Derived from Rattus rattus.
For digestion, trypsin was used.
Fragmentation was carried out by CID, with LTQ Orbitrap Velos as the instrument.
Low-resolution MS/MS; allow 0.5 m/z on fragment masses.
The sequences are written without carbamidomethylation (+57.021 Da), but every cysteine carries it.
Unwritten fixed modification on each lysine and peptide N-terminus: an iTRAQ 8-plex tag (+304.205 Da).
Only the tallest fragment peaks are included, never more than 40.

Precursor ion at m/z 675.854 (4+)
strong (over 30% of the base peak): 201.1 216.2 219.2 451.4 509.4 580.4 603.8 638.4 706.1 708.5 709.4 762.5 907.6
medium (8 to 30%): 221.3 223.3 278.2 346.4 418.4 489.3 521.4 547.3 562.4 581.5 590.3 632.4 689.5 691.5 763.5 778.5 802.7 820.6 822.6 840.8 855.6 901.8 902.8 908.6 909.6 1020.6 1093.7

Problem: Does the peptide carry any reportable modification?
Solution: No, none to report.

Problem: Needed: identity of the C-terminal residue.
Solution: Lysine (K)

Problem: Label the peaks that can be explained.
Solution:
mz,ion
451.4,y1 +K
580.4,y2 +E
708.5,y3 +Q
855.6,y4 +F
840.8,y11(2+)
521.4,b2 +TD
778.5,b5 +GTV
907.6,b6 +E
1020.6,b7 +I
706.1,b10(2+) +YNL
562.4,y2-H2O
691.5,y3-NH3
581.5,y2 M+1
908.6,b6 M+1

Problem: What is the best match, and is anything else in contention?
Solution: TDGTVEIYNLSANYFQEK (0.99)

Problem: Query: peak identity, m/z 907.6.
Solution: That's b6 at m/z 907.6, in other words the first 6 residues (TDGTVE), charge 1+.

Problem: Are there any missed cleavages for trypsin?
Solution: No, none.

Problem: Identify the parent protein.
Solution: U3 small nucleolar RNA-associated protein 4 homolog (Utp4, Q5I0C9, Rattus norvegicus), residues 36 to 53.

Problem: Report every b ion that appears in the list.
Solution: b2, b5, b6, b7 and b10.